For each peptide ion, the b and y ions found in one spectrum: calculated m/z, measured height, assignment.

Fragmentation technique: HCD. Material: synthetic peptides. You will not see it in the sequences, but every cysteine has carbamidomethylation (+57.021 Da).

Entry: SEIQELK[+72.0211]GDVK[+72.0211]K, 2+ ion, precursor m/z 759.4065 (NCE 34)
147.113 (38) <y1>
217.082 (100) <b2>
330.166 (24) <b3>
347.229 (63) <y2>
409.735 (4) <y6^2+>
446.297 (28) <y3>
458.225 (11) <b4>
466.277 (4) <y7^2+>
561.324 (15) <y4>
587.267 (18) <b5>
618.346 (94) <y5>
700.351 (4) <b6>
818.462 (63) <y6>
931.546 (57) <y7>
1060.589 (54) <y8>
1188.647 (27) <y9>
1301.731 (13) <y10>

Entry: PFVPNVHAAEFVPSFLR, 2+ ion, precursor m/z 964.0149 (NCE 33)
175.119 (19) <y1>
245.128 (100) <b2>
288.203 (3) <y2>
344.197 (22) <b3>
435.271 (1) <y3>
441.250 (3) <b4>
522.303 (2) <y4>
555.293 (8) <b5>
619.356 (45) <y5>
637.338 (23) <y11^2+>
654.361 (8) <b6>
686.872 (4) <y12^2+>
718.425 (15) <y6>
743.894 (5) <y13^2+>
791.420 (7) <b7>
792.420 (58) <y14^2+>
841.954 (7) <y15^2+>
862.457 (5) <b8>
865.493 (28) <y7>
933.494 (3) <b9>
994.536 (29) <y8>
1062.537 (3) <b10>
1065.573 (76) <y9>
1136.610 (86) <y10>
1209.605 (4) <b11>
1273.669 (94) <y11>
1308.674 (4) <b12>
1372.737 (16) <y12>
1486.780 (13) <y13>
1583.833 (84) <y14>
1682.901 (2) <y15>

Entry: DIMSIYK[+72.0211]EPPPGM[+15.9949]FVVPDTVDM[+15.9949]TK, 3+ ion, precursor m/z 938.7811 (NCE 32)
147.113 (34) <y1>
229.118 (22) <b2>
248.160 (19) <y2>
305.149 (6) <y5^2+>
447.191 (3) <b4>
462.231 (8) <b7^2+>
510.223 (33) <y4>
511.247 (9) <y9^2+>
560.275 (16) <b5>
623.805 (3) <b10^2+>
710.339 (34) <y6>
723.338 (29) <b6>
833.397 (7) <y15^2+>
847.894 (9) <b14^2+>
881.923 (17) <y16^2+>
922.419 (100) <y8>
995.489 (2) <b17^2+>
1021.487 (24) <y9>
1046.502 (3) <y18^2+>
1120.555 (20) <y10>
1184.576 (16) <y20^2+>
1246.602 (2) <b10>
1267.624 (17) <y11>
1293.612 (1) <y22^2+>
1343.655 (12) <b11>